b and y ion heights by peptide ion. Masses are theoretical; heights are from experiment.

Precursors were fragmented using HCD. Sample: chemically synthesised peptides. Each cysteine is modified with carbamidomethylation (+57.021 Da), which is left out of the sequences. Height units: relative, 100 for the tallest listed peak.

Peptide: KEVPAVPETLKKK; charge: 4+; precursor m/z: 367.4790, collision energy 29
(147.113, 22) = y1
(227.637, 2) = b4++
(258.145, 2) = b2
(263.155, 1) = b5++
(275.208, 4) = y2
(281.848, 11) = y7+++
(309.221, 1) = y5++
(357.213, 19) = b3
(370.901, 2) = y10+++
(373.742, 2) = y6++
(398.236, 1) = b11+++
(403.303, 3) = y3
(422.269, 100) = y7++
(454.266, 6) = b4
(471.803, 5) = y8++
(516.387, 2) = y4
(525.303, 56) = b5
(596.850, 5) = b11++
(617.434, 12) = y5
(624.372, 1) = b6
(746.477, 8) = y6
(843.530, 2) = y7

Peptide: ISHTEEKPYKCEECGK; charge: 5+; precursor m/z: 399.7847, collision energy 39
(147.113, 34) = y1
(204.134, 67) = y2
(364.165, 100) = y3
(390.835, 8) = y9+++
(455.691, 19) = y7++
(493.208, 37) = y4
(537.223, 16) = y8++
(585.750, 22) = y9++
(622.250, 29) = y5
(782.281, 84) = y6
(829.363, 3) = y13++
(910.376, 52) = y7
(1073.439, 22) = y8
(1170.492, 10) = y9

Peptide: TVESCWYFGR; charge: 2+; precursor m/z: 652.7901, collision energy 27
(175.119, 2) = y1
(201.123, 42) = b2
(232.140, 11) = y2
(330.166, 9) = b3
(379.209, 17) = y3
(417.198, 2) = b4
(444.695, 4) = y6++
(488.211, 1) = y7++
(542.272, 20) = y4
(552.732, 3) = y8++
(577.229, 1) = b5
(602.266, 1) = y9++
(728.352, 22) = y5
(763.308, 1) = b6
(888.382, 17) = y6
(975.414, 48) = y7
(1104.457, 100) = y8
(1203.525, 1) = y9

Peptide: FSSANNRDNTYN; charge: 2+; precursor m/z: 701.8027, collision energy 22
(133.061, 12) = y1
(235.108, 44) = b2
(296.124, 58) = y2
(322.140, 6) = b3
(393.177, 7) = b4
(397.172, 16) = y3
(503.720, 7) = b9++
(507.220, 6) = b5
(554.244, 78) = b10++
(584.753, 31) = y10++
(628.269, 16) = y11++
(635.776, 100) = b11++
(777.364, 13) = b7
(782.343, 13) = y6
(892.391, 16) = b8
(896.386, 19) = y7
(1006.434, 43) = b9
(1010.429, 42) = y8
(1081.466, 28) = y9
(1107.481, 91) = b10
(1168.498, 49) = y10
(1255.530, 13) = y11
(1270.545, 11) = b11

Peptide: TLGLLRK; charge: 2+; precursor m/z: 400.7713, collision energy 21
(147.113, 2) = y1
(215.139, 44) = b2
(265.195, 1) = y4++
(272.160, 7) = b3
(293.705, 15) = y5++
(303.214, 2) = y2
(327.719, 1) = b6++
(350.247, 19) = y6++
(385.245, 2) = b4
(416.298, 10) = y3
(498.329, 1) = b5
(529.382, 4) = y4
(586.404, 100) = y5
(654.430, 2) = b6
(699.488, 2) = y6

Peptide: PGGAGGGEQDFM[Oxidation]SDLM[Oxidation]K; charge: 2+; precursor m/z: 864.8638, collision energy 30
(147.113, 46) = y1
(155.081, 31) = b2
(212.103, 100) = b3
(283.140, 94) = b4
(294.148, 90) = y2
(340.162, 34) = b5
(397.183, 27) = b6
(407.232, 60) = y3
(454.204, 8) = b7
(522.259, 24) = y4
(583.247, 57) = b8
(609.291, 45) = y5
(711.306, 39) = b9
(723.797, 7) = y13++
(756.327, 23) = y6
(759.316, 7) = y14++
(787.827, 7) = y15++
(816.337, 15) = y16++
(826.333, 81) = b10
(903.395, 35) = y7
(973.401, 30) = b11
(1018.422, 35) = y8
(1120.436, 9) = b12
(1146.481, 16) = y9
(1275.523, 5) = y10
(1322.495, 50) = b14
(1332.545, 13) = y11
(1389.566, 13) = y12
(1435.579, 16) = b15
(1446.588, 24) = y13
(1517.625, 5) = y14
(1574.646, 5) = y15
(1631.668, 6) = y16

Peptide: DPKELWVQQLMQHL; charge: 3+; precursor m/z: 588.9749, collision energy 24
(132.102, 30) = y1
(269.161, 14) = y2
(321.176, 5) = y5++
(385.198, 29) = b6++
(385.205, 29) = y6++
(397.219, 12) = y3
(434.732, 20) = b7++
(449.234, 20) = y7++
(498.761, 40) = b8++
(498.768, 40) = y8++
(528.260, 49) = y4
(562.790, 30) = b9++
(583.309, 43) = b5
(619.332, 8) = b10++
(641.344, 47) = y5
(769.388, 100) = b6
(769.403, 100) = y6
(868.456, 36) = b7
(897.461, 25) = y7
(996.515, 11) = b8
(996.530, 11) = y8

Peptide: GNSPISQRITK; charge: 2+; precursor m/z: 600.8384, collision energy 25
(147.113, 11) = y1
(172.072, 13) = b2
(248.160, 13) = y2
(259.104, 15) = b3
(356.156, 3) = b4
(361.245, 4) = y3
(469.241, 3) = b5
(471.790, 100) = y8++
(515.306, 58) = y9++
(517.346, 5) = y4
(527.786, 5) = b10++
(556.273, 1) = b6
(572.328, 5) = y10++
(645.404, 7) = y5
(732.436, 27) = y6
(840.432, 3) = b8
(845.520, 7) = y7
(942.573, 40) = y8
(953.516, 12) = b9
(1029.605, 6) = y9
(1054.564, 14) = b10

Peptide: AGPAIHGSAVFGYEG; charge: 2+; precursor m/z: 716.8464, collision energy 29
(129.066, 1) = b2
(205.082, 27) = y2
(226.119, 3) = b3
(297.156, 6) = b4
(410.240, 4) = b5
(425.167, 4) = y4
(431.233, 6) = b10++
(504.767, 7) = b11++
(533.277, 25) = b12++
(547.299, 18) = b6
(572.235, 14) = y5
(604.320, 6) = b7
(614.809, 6) = b13++
(679.330, 4) = b14++
(691.352, 11) = b8
(762.389, 31) = b9
(861.458, 80) = b10
(1008.526, 43) = b11
(1023.453, 3) = y10
(1065.548, 100) = b12
(1228.611, 37) = b13

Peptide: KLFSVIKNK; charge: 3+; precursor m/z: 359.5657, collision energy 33
(147.113, 17) = y1
(195.129, 1) = y3++
(195.131, 1) = b3++
(242.186, 27) = b2
(251.671, 4) = y4++
(261.156, 100) = y2
(301.205, 2) = y5++
(344.721, 5) = y6++
(344.723, 5) = b6++
(389.251, 69) = y3
(389.255, 69) = b3
(418.255, 7) = y7++
(465.792, 1) = b8++
(474.797, 2) = y8++
(476.287, 14) = b4
(502.335, 41) = y4
(575.355, 8) = b5
(601.403, 10) = y5
(688.435, 29) = y6
(688.439, 29) = b6
(835.504, 7) = y7

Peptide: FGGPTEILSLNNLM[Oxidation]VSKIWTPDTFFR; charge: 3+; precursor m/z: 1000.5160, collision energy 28
(175.119, 12) = y1
(205.097, 5) = b2
(262.119, 9) = b3
(460.219, 10) = b5
(469.256, 4) = y3
(570.303, 38) = y4
(589.262, 34) = b6
(685.330, 11) = y5
(699.364, 5) = y11++
(702.346, 34) = b7
(782.383, 74) = y6
(815.430, 18) = b8
(822.416, 7) = y13++
(878.958, 7) = y14++
(883.431, 50) = y7
(902.462, 8) = b9
(935.980, 11) = y15++
(993.001, 33) = y16++
(1049.543, 27) = y17++
(1069.510, 84) = y8
(1093.059, 92) = y18++
(1109.583, 6) = b20++
(1149.601, 100) = y19++
(1182.594, 49) = y9
(1206.143, 39) = y20++
(1270.665, 22) = y21++
(1310.689, 15) = y10
(1321.188, 5) = y22++
(1397.721, 23) = y11
(1496.790, 7) = y12
(1756.909, 5) = y14

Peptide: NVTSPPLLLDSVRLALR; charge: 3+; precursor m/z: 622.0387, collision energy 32
(175.119, 5) = y1
(214.119, 18) = b2
(288.203, 1) = y2
(315.166, 4) = b3
(359.240, 1) = y3
(402.198, 1) = b4
(407.767, 5) = y7++
(521.822, 1) = y9++
(578.364, 2) = y10++
(634.906, 2) = y11++
(683.432, 13) = y12++
(731.959, 51) = y13++
(775.475, 31) = y14++
(814.526, 4) = y7
(825.999, 100) = y15++
(845.499, 1) = b16++
(875.533, 1) = y16++
(929.553, 1) = y8
(1042.637, 1) = y9

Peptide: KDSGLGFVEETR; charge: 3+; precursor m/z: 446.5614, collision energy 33
(175.119, 18) = y1
(244.129, 8) = b2
(276.167, 21) = y2
(279.648, 1) = b6++
(317.164, 3) = y5++
(331.161, 1) = b3
(388.183, 6) = b4
(405.209, 34) = y3
(501.267, 6) = b5
(504.261, 6) = y9++
(534.252, 100) = y4
(558.288, 31) = b6
(582.283, 1) = b11++
(605.291, 11) = y11++
(633.320, 38) = y5
(705.357, 34) = b7
(780.389, 2) = y6
(804.425, 3) = b8
(837.410, 3) = y7

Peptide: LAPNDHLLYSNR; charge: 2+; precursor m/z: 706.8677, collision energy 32
(175.119, 3) = y1
(185.128, 3) = b2
(282.181, 1) = b3
(289.162, 1) = y2
(376.194, 6) = y3
(451.746, 5) = y7++
(509.259, 3) = y8++
(539.257, 12) = y4
(566.281, 8) = y9++
(614.807, 100) = y10++
(648.310, 2) = b6
(650.326, 15) = y11++
(652.341, 21) = y5
(761.394, 2) = b7
(765.425, 16) = y6
(874.478, 1) = b8
(902.484, 12) = y7
(1017.511, 7) = y8
(1037.542, 1) = b9
(1131.554, 6) = y9
(1228.607, 9) = y10
(1299.644, 1) = y11